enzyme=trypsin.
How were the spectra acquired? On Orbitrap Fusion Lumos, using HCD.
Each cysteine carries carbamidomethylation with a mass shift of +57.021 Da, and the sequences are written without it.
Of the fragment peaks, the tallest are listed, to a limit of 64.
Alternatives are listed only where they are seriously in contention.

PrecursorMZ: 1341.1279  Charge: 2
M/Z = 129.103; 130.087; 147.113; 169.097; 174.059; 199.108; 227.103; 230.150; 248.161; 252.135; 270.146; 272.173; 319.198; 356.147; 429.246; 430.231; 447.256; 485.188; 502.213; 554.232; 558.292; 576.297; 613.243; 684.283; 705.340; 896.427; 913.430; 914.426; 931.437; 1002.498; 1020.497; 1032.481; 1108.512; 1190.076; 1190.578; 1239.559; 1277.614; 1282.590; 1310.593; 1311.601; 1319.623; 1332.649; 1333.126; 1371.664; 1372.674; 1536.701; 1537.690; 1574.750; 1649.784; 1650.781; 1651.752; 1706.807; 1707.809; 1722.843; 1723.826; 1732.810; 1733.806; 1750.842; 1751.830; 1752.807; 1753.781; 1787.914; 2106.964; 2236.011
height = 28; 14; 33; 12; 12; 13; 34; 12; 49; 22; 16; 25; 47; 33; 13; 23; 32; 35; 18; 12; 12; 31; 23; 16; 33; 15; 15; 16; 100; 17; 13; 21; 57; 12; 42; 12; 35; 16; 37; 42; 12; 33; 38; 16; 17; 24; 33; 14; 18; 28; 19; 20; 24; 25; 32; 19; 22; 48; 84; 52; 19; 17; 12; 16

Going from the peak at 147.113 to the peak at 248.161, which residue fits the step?
The residue matching the gap of 101.048 is threonine (T), residue mass 101.048.

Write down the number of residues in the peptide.
A total of 24 residues.

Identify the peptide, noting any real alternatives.
[+42.0106]-MEPATAPRPDMAPELTPEEEQATK
Confidence: 0.99

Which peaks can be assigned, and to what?
129.10 = y1-H2O+, 130.09 = y1-NH3+, 147.11 = y1+, 169.10 = PA internal, 174.06 = b1+, 199.11 = TP internal, 227.10 = EP internal, 230.15 = y2-H2O+, 248.16 = y2+, 252.14 = PAT-H2O internal, 270.15 = PAT internal, 319.20 = y3+, 356.15 = PEE internal, 429.25 = y4-H2O+, 430.23 = y4-NH3+, 447.26 = y4+, 485.19 = PEEE internal, 554.23 = b5-H2O+, 558.29 = y5-H2O+, 576.30 = y5+, 613.24 = PEEEQ internal, 684.28 = PEEEQA internal, 705.34 = y6+, 896.43 = b8+, 913.43 = y8-H2O+, 914.43 = y8-NH3+, 931.44 = y8+, 1032.48 = y9+, 1108.51 = b10+, 1190.08 = y22++, 1239.56 = b11+, 1282.59 = a12+, 1310.59 = b12+, 1311.60 = b12+ isotope, 1371.66 = y12+, 1372.67 = y12+ isotope, 1536.70 = b14+, 1649.78 = b15+, 1650.78 = b15+ isotope, 1732.81 = b16-H2O+, 1733.81 = b16-NH3+, 1750.84 = b16+, 1751.83 = b16+ isotope

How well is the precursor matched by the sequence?
The theoretical m/z is 1341.1253, which gives an error of +1.9 ppm.